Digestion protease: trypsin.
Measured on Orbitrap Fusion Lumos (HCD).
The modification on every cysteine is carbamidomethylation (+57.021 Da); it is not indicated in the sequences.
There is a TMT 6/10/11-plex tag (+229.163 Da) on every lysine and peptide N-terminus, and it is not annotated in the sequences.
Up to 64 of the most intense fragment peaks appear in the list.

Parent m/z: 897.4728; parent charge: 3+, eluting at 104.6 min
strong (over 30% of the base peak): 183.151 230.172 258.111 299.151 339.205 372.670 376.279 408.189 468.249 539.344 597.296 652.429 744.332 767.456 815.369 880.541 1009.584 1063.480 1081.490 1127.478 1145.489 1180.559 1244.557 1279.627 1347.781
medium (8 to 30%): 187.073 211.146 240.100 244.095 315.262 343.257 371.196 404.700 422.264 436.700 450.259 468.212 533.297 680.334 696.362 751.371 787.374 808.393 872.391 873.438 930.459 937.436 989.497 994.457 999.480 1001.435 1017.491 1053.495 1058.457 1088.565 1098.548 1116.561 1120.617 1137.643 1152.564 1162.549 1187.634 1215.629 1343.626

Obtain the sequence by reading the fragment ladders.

The precursor m/z of 897.4728 at charge 3+ translates to a neutral mass of 2689.397 Da.

From a start of water plus a proton (19.018), the y ions read from the C-terminal end:
y1 376.279: +357.261 = K(+229.16)
y2 539.344: +163.065 = Y
y3 652.429: +113.085 = L/I
y4 767.456: +115.027 = D
y5 880.541: +113.085 = L/I
y6 1009.584: +129.043 = E
y7 1137.643: +128.059 = Q
y9 1347.781: +210.138 = a gap, perhaps L/I + P
Difference between MH+ and the last y ion: 1342.62 = residues left unassigned

b ladder as read from the N-terminus, with a proton (1.007) as the base:
b2 450.259: +449.252 = a gap, perhaps G + Y, after taking off the terminal +229.16
b3 597.296: +147.037 = M(+15.99)
b4 744.332: +147.036 = M(+15.99)
b5 815.369: +71.037 = A
b6 872.391: +57.022 = G
b7 1001.435: +129.044 = E
b8 1058.457: +57.022 = G
b9 1145.489: +87.032 = S
b10 1244.557: +99.068 = V
b11 1343.626: +99.069 = V

Partial sequence: <gap 449.252>M[Oxidation]M[Oxidation]AGEGSVV<gap 210.138>QELDLYK. Read L as L or I.

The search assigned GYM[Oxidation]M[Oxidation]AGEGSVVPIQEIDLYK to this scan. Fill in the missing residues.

449.252: [TMT6plex]-GY, 449.248 by calculation
210.138: PI, 210.137 by calculation
Total: 2689.375 Da calculated, 2689.397 Da from the precursor.

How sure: 99%
Assignments:
- 539.344: y2
- 767.456: y4
- 376.279: y1
- 652.429: y3
- 1347.781: y9
- 183.151: internal PI-CO
- 230.172: cleaved tag
- 1081.490: b9-CH4SO
- 815.369: b5
- 597.296: b3
- 880.541: y5
- 1180.559: b10-CH4SO
- 339.205: internal PIQ
- 1127.478: b9-H2O
- 468.249: internal PIQE
- 1145.489: b9
- 1279.627: b11-CH4SO
- 1009.584: y6
- 744.332: b4
- 258.111: internal QE
- 1244.557: b10
- 1137.643: y7
- 872.391: b6
- 211.146: internal PI
- 1343.626: b11
- 450.259: b2
- 937.436: b7-CH4SO
- 422.264: a2
- 1001.435: b7
- 187.073: internal GE
- 751.371: b5-CH4SO
- 696.362: internal PIQEID
- 680.334: b4-CH4SO
- 1120.617: y7-NH3
- 1058.457: b8
- 244.095: internal GEG
- 994.457: b8-CH4SO
- 808.393: b6-CH4SO
- 371.196: internal IQE
- 533.297: b3-CH4SO
- 240.100: internal QE-H2O
- 787.374: a5